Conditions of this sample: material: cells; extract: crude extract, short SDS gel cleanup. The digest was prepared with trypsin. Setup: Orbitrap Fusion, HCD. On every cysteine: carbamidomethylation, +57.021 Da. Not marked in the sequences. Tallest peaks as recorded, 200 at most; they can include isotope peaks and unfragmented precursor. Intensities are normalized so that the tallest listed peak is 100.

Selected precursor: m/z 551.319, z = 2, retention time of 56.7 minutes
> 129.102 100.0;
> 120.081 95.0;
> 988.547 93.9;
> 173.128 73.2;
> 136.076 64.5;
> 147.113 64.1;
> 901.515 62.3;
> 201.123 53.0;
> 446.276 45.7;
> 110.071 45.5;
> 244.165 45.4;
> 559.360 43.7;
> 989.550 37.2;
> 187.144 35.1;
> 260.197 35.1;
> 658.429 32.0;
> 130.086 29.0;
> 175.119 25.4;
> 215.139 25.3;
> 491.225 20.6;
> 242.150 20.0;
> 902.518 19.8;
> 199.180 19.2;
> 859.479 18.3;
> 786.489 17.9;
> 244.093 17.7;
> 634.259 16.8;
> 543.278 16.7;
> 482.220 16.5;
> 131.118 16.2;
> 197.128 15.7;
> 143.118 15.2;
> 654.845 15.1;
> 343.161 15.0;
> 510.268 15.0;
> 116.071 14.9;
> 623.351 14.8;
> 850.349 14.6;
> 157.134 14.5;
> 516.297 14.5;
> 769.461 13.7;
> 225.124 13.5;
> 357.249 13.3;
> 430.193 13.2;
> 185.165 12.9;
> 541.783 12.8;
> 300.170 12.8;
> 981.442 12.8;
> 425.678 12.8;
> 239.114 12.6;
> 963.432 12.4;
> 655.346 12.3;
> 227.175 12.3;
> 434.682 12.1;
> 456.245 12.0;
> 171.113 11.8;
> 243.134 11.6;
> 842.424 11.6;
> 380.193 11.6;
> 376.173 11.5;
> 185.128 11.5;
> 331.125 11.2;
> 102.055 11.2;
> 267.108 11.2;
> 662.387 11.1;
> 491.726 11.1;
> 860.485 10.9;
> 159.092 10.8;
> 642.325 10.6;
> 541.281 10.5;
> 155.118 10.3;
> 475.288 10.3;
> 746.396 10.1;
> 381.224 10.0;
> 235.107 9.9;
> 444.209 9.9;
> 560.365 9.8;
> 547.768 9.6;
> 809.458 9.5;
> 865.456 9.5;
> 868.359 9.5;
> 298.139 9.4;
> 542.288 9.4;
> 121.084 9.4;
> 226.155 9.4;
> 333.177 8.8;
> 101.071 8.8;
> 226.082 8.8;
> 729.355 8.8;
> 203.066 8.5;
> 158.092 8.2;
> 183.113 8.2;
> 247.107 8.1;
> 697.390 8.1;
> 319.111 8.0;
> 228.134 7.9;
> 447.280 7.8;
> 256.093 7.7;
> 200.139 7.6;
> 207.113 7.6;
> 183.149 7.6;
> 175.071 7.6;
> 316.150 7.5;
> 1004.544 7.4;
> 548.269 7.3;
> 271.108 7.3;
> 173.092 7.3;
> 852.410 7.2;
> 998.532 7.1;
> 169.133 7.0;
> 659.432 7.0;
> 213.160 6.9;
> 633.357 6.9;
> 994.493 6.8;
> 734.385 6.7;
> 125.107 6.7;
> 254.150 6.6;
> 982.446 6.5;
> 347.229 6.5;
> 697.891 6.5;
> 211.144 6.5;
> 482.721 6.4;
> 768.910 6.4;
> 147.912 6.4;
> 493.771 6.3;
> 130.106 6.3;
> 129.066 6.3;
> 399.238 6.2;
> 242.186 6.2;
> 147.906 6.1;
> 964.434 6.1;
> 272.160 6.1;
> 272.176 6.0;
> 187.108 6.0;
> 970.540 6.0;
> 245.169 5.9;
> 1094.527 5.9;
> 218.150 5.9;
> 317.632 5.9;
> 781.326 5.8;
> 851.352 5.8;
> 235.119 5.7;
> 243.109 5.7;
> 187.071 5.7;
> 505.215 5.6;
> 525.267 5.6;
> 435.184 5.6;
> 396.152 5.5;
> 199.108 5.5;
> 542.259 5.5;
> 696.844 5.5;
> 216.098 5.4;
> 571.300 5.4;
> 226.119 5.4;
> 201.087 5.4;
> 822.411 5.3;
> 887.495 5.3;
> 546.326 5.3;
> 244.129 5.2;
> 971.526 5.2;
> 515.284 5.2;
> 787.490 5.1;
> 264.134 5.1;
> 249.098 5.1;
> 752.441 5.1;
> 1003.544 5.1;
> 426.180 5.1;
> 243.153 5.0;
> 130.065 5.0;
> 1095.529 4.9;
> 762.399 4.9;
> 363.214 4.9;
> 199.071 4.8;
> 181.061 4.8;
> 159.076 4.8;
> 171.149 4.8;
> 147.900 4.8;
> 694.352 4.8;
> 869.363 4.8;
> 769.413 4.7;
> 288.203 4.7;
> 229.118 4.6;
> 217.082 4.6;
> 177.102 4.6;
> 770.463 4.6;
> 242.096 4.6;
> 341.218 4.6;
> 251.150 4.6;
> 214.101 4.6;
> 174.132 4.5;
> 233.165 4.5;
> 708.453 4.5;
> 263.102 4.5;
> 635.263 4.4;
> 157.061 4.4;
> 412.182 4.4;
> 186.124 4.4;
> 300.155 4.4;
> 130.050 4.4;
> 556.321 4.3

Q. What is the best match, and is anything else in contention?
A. LSDQVLWLK
Estimated probability: 99%

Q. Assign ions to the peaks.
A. 101.07 (immonium Q) | 129.10 (y1-H2O) | 130.09 (y1-NH3) | 147.11 (y1) | 159.09 (immonium W) | 173.13 (a2) | 174.13 (a2 13C) | 183.11 (b2-H2O) | 201.12 (b2) | 242.19 (y2-H2O) | 260.20 (y2) | 298.14 (b3-H2O) | 316.15 (b3) | 331.13 (internal-SDQ) | 341.22 (internal-QVL) | 343.16 (internal-DQV) | 399.24 (internal-VLW) | 430.19 (internal-SDQV) | 444.21 (b4) | 446.28 (y3) | 447.28 (y3 13C) | 456.25 (internal-DQVL) | 515.28 (a5) | 525.27 (b5-H2O) | 543.28 (b5) | 559.36 (y4) | 560.37 (y4 13C) | 658.43 (y5) | 659.43 (y5 13C) | 769.46 (y6-NH3) | 770.46 (y6-NH3 13C) | 786.49 (y6) | 787.49 (y6 13C) | 901.52 (y7) | 902.52 (y7 13C) | 970.54 (y8-H2O) | 971.53 (y8-NH3) | 988.55 (y8) | 989.55 (y8 13C)